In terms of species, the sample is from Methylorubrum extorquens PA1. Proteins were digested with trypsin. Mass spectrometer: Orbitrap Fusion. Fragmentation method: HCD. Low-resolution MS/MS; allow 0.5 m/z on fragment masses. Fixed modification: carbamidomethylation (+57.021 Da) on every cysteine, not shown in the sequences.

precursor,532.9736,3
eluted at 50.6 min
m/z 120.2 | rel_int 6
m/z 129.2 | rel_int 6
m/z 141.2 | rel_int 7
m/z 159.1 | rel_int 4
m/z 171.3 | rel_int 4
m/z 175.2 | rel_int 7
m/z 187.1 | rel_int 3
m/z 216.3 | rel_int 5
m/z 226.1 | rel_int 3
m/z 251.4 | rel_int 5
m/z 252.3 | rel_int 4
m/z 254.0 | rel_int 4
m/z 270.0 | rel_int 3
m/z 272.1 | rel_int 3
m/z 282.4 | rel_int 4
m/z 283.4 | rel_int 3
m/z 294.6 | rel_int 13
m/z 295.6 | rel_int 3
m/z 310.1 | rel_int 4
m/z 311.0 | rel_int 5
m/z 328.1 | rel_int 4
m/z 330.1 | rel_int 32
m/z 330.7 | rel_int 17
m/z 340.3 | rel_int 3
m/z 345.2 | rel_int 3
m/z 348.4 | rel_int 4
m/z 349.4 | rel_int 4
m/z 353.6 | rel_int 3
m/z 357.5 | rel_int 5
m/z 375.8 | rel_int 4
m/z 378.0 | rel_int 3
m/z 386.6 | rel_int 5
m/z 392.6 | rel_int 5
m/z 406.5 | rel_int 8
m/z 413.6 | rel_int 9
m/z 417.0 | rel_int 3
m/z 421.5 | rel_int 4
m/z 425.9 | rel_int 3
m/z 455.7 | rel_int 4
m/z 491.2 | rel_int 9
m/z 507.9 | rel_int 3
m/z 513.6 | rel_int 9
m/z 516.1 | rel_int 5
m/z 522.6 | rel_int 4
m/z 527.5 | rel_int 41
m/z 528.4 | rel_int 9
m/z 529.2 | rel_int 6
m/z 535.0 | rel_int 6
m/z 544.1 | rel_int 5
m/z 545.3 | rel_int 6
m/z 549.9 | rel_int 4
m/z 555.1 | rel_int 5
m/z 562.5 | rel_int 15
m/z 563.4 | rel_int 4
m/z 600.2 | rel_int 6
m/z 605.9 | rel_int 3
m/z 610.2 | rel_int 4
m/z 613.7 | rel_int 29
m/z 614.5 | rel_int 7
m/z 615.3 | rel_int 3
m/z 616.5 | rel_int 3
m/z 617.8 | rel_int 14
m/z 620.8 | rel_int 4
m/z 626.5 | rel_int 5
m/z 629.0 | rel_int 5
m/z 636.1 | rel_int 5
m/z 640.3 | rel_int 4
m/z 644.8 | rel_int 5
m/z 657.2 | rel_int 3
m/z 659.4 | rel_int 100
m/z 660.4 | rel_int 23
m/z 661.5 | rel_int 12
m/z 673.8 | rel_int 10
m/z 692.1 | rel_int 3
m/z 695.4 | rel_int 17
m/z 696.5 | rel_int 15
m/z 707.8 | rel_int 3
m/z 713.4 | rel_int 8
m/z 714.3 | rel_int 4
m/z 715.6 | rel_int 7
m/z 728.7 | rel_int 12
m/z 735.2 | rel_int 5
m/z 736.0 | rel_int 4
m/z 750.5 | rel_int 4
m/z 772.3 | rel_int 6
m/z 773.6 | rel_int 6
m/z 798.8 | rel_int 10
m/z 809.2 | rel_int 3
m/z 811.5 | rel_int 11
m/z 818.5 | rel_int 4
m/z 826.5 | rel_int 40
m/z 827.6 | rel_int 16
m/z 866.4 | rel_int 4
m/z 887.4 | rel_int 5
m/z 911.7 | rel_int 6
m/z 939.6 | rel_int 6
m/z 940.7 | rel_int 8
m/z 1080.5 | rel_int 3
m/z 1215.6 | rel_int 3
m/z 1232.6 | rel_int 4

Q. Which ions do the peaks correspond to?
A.
- y1, 175.2
- y6, 659.4
- y6 2+, 330.1
- y9 2+, 491.2
- b5, 545.3
- b7, 713.4
- b7-H2O, 695.4
- y6 iso1, 660.4
- b7 iso1, 714.3

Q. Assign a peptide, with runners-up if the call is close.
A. ALFGRAPKPDAAARR
P(correct): 90%

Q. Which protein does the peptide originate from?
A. Nitrate reductase (KEC54_13140, A0A2N9AS51), residues 2 to 16; the same sequence is also encoded elsewhere (other genes: 1).

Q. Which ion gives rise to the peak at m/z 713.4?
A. Peak at m/z 713.4, assigned b7: the first 7 residues (ALFGRAP), charge 1+.